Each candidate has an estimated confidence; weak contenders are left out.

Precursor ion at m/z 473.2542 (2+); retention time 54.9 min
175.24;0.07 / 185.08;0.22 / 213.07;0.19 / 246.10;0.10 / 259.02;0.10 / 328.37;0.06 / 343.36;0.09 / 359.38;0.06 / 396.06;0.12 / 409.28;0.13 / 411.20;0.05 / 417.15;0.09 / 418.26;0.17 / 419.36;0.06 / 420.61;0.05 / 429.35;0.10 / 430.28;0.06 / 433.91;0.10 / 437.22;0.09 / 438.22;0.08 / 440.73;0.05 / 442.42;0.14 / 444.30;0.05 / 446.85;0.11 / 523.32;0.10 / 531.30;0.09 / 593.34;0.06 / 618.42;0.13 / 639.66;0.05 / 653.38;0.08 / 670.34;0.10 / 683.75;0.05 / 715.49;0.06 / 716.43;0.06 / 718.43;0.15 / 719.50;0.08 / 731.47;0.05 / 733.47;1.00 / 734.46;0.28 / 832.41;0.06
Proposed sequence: IVDSLQDR (confident)
Mods: none | Monoisotopic mass: 944.4927 Da | Error: +1.2 ppm | Share of listed intensity explained: 43% | Bond coverage: 6 of 7 | From protein: ATP-dependent 6-phosphofructokinase (PFK, A0A3B6EBX7) | Residues: 212-219 | Order not shown by the fragments: Q6-D7
Ions assigned: y1 (175.24); b3 (328.37); y3 (418.26); y3 13C (419.36); y4 (531.30); y5 (618.42); y6-18 (715.49); y6-17 (716.43); y6 (733.47); y6 13C (734.46); y7 (832.41)

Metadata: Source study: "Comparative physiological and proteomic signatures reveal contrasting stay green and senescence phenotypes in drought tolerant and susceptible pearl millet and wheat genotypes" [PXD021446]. The study covers Triticum aestivum and [Pennisetum] glaucum subsp. monodii. Experimental condition: extract: total protein, SDS-PAGE pre-fractionated, in-gel tryptic digest. The protein sample was treated with trypsin for digestion. Mass spectrometer: LTQ Orbitrap Elite. Fragmentation method: CID. Fragment masses are of low resolution, good to about 0.5 m/z.